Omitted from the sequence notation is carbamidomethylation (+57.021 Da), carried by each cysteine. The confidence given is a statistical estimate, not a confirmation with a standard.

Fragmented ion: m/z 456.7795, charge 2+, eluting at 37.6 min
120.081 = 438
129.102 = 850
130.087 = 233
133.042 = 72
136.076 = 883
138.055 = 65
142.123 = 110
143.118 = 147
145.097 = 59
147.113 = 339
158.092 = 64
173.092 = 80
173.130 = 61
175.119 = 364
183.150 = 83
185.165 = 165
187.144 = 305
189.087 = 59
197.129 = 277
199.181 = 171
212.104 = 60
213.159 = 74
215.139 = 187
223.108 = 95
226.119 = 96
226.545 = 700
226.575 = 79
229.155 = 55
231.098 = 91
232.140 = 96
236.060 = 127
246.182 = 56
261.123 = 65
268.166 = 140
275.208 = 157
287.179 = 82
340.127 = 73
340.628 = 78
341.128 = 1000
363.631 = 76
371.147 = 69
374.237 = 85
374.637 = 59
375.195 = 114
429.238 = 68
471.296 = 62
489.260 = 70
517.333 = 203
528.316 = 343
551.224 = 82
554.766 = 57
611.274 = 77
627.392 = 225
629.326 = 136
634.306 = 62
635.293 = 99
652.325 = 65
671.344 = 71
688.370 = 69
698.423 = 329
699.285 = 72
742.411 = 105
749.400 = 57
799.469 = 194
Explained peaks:
147.113  y1
374.237  y4
471.296  y5
528.316  y6
627.392  y7
698.423  y8
799.469  y9
215.139  b2
129.102  y1-H2O
130.087  y1-NH3
197.129  b2-H2O
268.166  b3-H2O
187.144  a2
212.104  internal GPG
Ranked matches: {"LTAVGPGGLK": "99%"}
Modified residues: none
Calculated mass: 911.5440 Da
Explained intensity: 33%
Backbone bonds with an ion: 7 of 9
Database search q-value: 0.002
Species: Fervidobacterium changbaicum
Measured neutral mass: 911.544 Da

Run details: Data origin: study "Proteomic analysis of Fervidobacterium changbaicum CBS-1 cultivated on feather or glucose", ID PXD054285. Species of origin: Fervidobacterium changbaicum. Sample details: strain: CBS-1; genome: CP026721. Protein cleavage by trypsin. Data acquired on Orbitrap Exploris 480.